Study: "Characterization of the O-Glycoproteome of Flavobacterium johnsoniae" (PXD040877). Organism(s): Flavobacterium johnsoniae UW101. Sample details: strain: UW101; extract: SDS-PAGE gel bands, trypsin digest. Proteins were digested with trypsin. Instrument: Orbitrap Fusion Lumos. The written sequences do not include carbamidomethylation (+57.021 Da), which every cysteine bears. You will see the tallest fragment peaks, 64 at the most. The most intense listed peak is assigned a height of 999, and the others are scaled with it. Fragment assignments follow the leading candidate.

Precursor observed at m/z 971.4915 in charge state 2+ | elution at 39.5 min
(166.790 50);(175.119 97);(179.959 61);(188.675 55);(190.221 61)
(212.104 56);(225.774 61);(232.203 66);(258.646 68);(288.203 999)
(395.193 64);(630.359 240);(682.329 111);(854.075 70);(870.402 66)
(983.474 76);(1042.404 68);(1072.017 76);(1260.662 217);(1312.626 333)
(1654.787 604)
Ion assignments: 175.119: y1 +R | 288.203: y2 +I | 630.359: y5 +NLD | 1260.662: y11 | 682.329: b8 | 1312.626: b14 | 1654.787: b17 +NLD
Best hit: [Gln->pyro-Glu]-QVSGGGGRPSFAIDNLDIR
Reliability: 60%